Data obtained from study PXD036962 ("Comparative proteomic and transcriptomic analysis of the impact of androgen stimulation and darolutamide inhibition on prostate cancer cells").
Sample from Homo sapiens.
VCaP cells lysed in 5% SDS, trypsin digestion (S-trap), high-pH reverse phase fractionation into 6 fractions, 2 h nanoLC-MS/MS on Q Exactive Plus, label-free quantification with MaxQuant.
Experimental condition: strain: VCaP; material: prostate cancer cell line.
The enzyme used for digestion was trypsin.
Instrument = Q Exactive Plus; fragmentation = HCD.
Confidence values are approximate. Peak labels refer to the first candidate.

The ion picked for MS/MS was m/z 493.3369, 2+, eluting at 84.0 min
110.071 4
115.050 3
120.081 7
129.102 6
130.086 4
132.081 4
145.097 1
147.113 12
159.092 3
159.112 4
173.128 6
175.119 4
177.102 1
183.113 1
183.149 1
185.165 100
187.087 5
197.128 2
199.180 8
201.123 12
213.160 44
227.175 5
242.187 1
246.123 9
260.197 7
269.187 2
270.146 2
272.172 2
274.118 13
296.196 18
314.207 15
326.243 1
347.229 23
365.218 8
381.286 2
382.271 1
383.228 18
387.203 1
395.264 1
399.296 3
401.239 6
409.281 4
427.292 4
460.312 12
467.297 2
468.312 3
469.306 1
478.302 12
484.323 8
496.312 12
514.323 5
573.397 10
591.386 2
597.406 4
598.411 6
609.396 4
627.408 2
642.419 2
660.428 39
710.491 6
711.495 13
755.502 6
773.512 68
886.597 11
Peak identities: y1 +K (147.11), y2 +I (260.20), y3 +S (347.23), y4 +L (460.31), y5 +L (573.40), y6 +S (660.43), y7 +L (773.51), y8 +L (886.60), b2 +VL (213.16), b3 +L (326.24), y1-H2O (129.10), y1-NH3 (130.09), y2-H2O (242.19), y6-H2O (642.42), y7-H2O (755.50), b4-H2O (395.26), a2 (185.17), internal-LS-CO (173.13), internal-LS-H2O (183.11), internal-LL-CO (199.18), internal-LS (201.12), internal-LL (227.18), internal-LLS-H2O (296.20), internal-LLS (314.21), internal-SLLS (401.24), internal-LLSL (427.29)
Sequence: VLLSLLSIK (99%)
Modifications: none
Molecular formula: C47H88N10O12
Calculated mass: 984.6583 Da
Error: +0.9 ppm
Explained intensity: 70%
Backbone bonds with an ion: 8 of 8
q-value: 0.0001
Protein: DDB1- and CUL4-associated factor 1 (DCAF1, Q9Y4B6)
Species: Homo sapiens
Observed mass: 984.659 Da
Order not fixed by the main ion series: none